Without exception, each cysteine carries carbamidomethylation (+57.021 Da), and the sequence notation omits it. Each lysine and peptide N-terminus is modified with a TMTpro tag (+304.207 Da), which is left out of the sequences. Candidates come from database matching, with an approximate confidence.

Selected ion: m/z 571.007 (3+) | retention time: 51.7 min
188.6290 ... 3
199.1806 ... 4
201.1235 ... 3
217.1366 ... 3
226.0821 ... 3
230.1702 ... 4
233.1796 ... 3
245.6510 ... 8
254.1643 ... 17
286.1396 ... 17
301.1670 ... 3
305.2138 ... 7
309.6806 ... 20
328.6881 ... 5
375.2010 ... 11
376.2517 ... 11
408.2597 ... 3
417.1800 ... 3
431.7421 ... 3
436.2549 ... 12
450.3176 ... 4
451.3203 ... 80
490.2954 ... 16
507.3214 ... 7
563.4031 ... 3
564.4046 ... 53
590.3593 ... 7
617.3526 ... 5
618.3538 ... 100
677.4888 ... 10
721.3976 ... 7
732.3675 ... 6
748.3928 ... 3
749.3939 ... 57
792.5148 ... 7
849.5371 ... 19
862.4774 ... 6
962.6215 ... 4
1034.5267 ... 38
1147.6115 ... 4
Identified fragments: 451.3203 [y_1 +K] | 564.4046 [y_2 +I] | 677.4888 [y_3 +L] | 792.5148 [y_4 +D] | 849.5371 [y_5 +G] | 962.6215 [y_6 +L] | 376.2517 [b_1 +A] | 490.2954 [b_2 +N] | 618.3538 [b_3 +Q] | 749.3939 [b_4 +M] | 862.4774 [b_5 +L] | 1034.5267 [b_7 +GD] | 1147.6115 [b_8 +L] | 732.3675 [b_4-NH3] | 590.3593 [a_3] | 721.3976 [a_4] | 286.1396 [LGD internal] | 417.1800 [MLGD internal] | 305.2138 [tag ion]
Likeliest peptide: ANQMLGDLIK, secure
Modified residues: only the fixed ones | Molecular formula: C63[13C]14H133N15[15N]4O21S | Theoretical neutral mass: 1709.9995 Da | Share of listed intensity explained: 78% | Bond coverage: 9 of 9 | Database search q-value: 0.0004 | Residues whose order the peaks leave open: none

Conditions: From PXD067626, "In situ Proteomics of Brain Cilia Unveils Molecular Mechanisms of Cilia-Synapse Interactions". Taxon: Mus musculus. Sample conditions: extract: streptavidin-enriched biotinylated proteins; fraction: fraction 6. The digest was prepared with trypsin. Spectra were acquired by HCD fragmentation.